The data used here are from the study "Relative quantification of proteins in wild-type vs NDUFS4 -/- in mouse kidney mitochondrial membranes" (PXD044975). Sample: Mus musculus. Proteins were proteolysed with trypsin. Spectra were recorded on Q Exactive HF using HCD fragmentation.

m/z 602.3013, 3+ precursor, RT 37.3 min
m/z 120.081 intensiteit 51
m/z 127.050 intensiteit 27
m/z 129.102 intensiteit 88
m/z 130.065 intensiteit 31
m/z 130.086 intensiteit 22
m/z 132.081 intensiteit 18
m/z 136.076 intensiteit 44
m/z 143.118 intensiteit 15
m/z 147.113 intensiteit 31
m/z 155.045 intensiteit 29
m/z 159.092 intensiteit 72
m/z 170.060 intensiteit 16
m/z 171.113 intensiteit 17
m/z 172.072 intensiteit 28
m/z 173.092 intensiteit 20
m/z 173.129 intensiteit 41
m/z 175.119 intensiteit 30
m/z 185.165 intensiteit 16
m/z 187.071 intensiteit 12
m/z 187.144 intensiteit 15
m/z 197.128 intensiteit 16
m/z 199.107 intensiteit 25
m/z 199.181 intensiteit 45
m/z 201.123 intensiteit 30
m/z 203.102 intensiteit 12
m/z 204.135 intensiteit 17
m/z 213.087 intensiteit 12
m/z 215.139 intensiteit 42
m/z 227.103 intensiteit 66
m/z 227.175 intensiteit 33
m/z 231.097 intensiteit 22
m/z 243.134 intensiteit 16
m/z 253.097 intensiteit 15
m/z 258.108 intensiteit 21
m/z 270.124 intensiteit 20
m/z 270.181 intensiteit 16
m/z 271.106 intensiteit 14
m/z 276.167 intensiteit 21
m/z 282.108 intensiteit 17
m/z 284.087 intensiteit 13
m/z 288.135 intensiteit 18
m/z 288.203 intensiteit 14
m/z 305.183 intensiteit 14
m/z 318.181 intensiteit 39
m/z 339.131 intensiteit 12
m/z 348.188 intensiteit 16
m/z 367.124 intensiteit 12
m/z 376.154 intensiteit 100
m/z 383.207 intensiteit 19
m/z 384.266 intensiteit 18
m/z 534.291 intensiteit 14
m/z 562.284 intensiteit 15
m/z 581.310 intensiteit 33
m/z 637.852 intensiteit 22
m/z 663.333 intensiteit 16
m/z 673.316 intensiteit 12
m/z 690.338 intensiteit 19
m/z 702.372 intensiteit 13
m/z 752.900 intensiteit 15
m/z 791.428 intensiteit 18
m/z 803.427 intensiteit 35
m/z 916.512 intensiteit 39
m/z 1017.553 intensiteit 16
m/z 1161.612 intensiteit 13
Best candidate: GNETEIGEALKESVGSGK
Posterior probability: 0.99
Mods: none | Molecular formula: C74H125N21O31 | Precursor error: -1.6 ppm | Specificity: one end was not made by the enzyme
Interpreted peaks:
y1-H2O: 129.10
y1-NH3: 130.09
y1: 147.11
b2-NH3: 155.05
b2: 172.07
y2: 204.14
b3-NH3: 284.09
y4: 348.19
y6: 534.29
y12^2: 581.31
y13^2: 637.85
y7: 663.33
y14^2: 702.37
y15^2: 752.90
y8: 791.43
y12: 1161.61